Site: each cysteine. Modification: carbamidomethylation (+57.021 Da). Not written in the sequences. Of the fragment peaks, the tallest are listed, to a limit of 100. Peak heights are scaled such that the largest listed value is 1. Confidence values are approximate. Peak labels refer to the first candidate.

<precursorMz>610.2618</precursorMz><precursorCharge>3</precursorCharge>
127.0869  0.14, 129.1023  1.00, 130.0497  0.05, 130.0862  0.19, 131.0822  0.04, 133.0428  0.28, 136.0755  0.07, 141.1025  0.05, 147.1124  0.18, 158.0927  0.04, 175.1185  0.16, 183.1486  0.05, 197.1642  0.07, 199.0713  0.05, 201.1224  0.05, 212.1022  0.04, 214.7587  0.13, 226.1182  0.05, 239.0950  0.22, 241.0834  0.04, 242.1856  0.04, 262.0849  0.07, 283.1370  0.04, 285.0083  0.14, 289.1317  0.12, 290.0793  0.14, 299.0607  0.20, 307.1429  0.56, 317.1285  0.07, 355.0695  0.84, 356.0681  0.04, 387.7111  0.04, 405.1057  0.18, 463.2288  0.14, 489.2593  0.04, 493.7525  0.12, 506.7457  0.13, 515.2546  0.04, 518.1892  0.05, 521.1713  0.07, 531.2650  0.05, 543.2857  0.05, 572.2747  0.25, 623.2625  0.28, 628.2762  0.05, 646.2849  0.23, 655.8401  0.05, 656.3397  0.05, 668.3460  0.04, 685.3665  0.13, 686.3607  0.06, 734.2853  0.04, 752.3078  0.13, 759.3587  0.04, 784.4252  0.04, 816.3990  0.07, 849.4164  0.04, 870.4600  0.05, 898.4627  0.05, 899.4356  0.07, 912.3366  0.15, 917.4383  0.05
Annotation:
129.1023  y1-H2O
307.1429  y2
133.0428  imm. C(cam)
623.2625  y5
646.2849  b5
130.0862  y1-NH3
405.1057  internal CED
147.1124  y1
912.3366  y7
463.2288  y4
752.3078  y6
289.1317  y2-H2O
899.4356  b8-H2O
317.1285  internal CGV
518.1892  internal ICED
628.2762  b5-H2O
917.4383  b8
242.1856  b2
Candidate: KICEDLGTCECGVCK - confident
Theoretical neutral mass: 1827.7624 Da
Matched intensity: 48%
Taxon: Dreissena polymorpha
Neutral mass: 1827.764 Da
Order not shown by the fragments: K1-I2, C3-D5, L6-T8, G12-V13

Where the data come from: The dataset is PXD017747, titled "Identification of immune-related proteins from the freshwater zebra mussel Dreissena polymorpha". Sample source (organism): Dreissena polymorpha. The digest was prepared with trypsin. The instrument used was Q Exactive HF.